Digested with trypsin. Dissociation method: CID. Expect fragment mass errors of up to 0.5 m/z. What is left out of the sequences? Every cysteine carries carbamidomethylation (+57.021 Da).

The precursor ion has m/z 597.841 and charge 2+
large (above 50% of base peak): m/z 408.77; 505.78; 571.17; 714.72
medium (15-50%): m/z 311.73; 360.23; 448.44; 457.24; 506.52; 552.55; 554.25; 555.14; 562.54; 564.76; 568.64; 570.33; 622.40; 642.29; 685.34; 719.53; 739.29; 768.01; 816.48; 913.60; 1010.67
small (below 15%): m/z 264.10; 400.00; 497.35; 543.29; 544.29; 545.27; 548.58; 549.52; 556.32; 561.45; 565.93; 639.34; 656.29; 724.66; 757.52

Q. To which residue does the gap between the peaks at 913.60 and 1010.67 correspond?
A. A gap of 97.07 fits proline (P), residue mass 97.05.

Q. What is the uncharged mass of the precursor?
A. In daltons, 1193.667, from (m/z − 1.00728) × 2.

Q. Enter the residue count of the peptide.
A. Peptide length = 11 residues.

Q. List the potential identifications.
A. SPPPPPPPPRR
Probability: 99%
Other possibilities: nothing close

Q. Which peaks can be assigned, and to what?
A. {"b3-H2O": 264.10, "y5^2": 311.73, "y6^2": 360.23, "y7^2": 408.77, "y8^2": 457.24, "y9^2": 505.78, "y5": 622.40, "y6": 719.53, "y7": 816.48, "y8": 913.60, "y9": 1010.67}

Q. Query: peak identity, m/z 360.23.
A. m/z: 360.23 | Ion: y6^2 | Description: the last 6 residues (PPPPRR), charge 2+

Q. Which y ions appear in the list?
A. y5, y6, y7, y8 and y9.

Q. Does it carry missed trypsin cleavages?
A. 1, after R10.